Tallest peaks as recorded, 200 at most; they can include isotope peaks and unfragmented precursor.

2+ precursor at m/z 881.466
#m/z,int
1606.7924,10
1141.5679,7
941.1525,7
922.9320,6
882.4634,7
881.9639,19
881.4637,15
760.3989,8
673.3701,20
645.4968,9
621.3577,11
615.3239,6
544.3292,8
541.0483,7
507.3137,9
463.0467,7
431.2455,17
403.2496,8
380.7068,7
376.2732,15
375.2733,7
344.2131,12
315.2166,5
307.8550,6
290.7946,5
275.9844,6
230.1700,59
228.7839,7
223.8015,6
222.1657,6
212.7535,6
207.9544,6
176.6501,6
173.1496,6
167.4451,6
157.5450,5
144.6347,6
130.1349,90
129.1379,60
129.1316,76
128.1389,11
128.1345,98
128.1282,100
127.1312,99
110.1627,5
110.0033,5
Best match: (+229.16)-NSLESYAFNMK(+229.16)
Certainty: firm
Backbone bonds with an ion: 8 of 10
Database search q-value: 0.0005
Neutral mass: 1760.917 Da
Assignments:
376.2732	y1+ +K(+229.16)
507.3137	y2+ +M
621.3577	y3+ +N
344.2131	b1+ +(+229.16)-N
431.2455	b2+ +S
544.3292	b3+ +L
673.3701	b4+ +E
760.3989	b5+ +S
1141.5679	b8+ +YAF
403.2496	a2+
881.4637	p++
230.1700	cleaved tag
127.1312	tag reporter
128.1282	tag reporter
128.1345	tag reporter
128.1389	tag reporter
129.1316	tag reporter
129.1379	tag reporter
130.1349	tag reporter
881.9639	p++ iso1
882.4634	p++ iso2

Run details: The material is from Oryctolagus cuniculus. Sample details: strain: New Zealand White; material: left ventricular myocardium; tmt channels: daunorubicin-treated and saline control, 3 animals each. The peptides come from proteins digested with trypsin. Instrument used: Q Exactive. Fragmentation used: HCD.